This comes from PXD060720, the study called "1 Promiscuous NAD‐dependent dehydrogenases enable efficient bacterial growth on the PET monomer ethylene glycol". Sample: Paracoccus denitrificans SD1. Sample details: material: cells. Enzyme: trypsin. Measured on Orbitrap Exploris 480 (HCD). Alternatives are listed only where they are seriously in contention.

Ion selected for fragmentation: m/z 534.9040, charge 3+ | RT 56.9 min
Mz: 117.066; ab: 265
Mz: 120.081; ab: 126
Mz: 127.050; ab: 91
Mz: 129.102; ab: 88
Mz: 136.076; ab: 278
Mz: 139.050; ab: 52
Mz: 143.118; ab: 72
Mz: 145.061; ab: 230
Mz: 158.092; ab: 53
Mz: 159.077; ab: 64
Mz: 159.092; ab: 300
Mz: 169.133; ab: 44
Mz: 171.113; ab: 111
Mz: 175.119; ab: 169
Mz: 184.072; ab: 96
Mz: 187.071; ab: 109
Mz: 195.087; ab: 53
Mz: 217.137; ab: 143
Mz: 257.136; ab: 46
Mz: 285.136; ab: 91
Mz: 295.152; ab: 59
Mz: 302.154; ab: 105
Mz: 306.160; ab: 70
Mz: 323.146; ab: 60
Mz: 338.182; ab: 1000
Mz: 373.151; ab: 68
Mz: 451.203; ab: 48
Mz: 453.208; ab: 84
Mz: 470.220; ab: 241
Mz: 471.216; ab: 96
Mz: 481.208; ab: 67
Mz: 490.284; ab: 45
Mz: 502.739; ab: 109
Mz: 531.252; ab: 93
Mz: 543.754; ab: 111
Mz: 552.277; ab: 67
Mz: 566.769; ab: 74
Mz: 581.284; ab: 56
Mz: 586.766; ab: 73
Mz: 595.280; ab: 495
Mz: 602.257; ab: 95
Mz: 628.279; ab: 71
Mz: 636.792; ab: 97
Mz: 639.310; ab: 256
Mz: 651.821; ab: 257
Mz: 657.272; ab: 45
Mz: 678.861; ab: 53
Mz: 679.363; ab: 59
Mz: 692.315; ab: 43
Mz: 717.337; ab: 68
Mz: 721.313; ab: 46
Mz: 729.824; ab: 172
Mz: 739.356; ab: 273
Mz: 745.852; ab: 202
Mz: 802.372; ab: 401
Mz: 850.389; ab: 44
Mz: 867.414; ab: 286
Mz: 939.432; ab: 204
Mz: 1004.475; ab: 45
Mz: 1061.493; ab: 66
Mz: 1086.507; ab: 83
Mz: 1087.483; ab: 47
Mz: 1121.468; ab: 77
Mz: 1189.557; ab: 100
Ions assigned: 175.119: y1 +R | 338.182: y2 +Y | 453.208: y3 +D | 552.277: y4 +V | 639.310: y5 +S | 802.372: y6 +Y | 939.432: y7 +H | 470.220: y7^2 | 1086.507: y8 +F | 543.754: y8^2 | 636.792: y9^2 +W | 729.824: y11^2 +GE | 145.061: b2 +GS | 158.092: y1-NH3 | 628.279: y9-NH3^2 | 692.315: y10-H2O^2 | 721.313: y11-NH3^2 | 127.050: b2-H2O | 184.072: b3-H2O | 117.066: a2 | 159.077: int. GE-CO | 187.071: int. GE | 285.136: int. FH | 373.151: int. GEW | 471.216: int. WFH | 120.081: immonium F | 136.076: immonium Y | 159.092: immonium W
Best hit: GSGEWFHYSVDYR
How sure: secure, 99%
Close rivals: none
Modifications: none; Molecular formula: C74H95N19O22; Calculated mass: 1601.6899 Da; Matched intensity: 57%; Bond coverage: 10 of 12; Protein: ATPase (Pden_4498, A1BAL8); Protein positions: 36-48; Organism: Paracoccus denitrificans; Observed mass: 1601.690 Da